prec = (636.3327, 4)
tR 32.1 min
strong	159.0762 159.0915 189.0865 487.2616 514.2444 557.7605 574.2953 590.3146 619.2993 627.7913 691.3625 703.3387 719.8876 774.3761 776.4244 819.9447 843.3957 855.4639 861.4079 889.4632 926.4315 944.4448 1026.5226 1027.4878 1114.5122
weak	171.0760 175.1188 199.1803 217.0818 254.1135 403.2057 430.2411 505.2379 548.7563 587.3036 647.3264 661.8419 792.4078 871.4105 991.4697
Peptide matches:
1) IKNM(ox)GSWASLVQK(cam)HPTTPSSTAK [long shot]
Neutral mass: 2541.302 Da
Fragment annotation: imm W at 159.0915, y6 at 590.3146, y12-NH3^2+ at 661.8419, y7 at 691.3625, y13^2+ at 719.8876, y14^2+ at 776.4244, y8 at 792.4078, y15^2+ at 819.9447, y16^2+ at 855.4639, y9 at 889.4632, b9 at 991.4697, y10 at 1026.5226

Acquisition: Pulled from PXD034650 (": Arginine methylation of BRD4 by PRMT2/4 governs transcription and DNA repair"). Sample: Homo sapiens. The sample: strain: HEK293T; material: Myc-BRD4 immunoprecipitate gel band; genotype: overexpression of Myc-BRD4. For digestion, trypsin was used. Spectra from Orbitrap Fusion Lumos, fragmentation method HCD.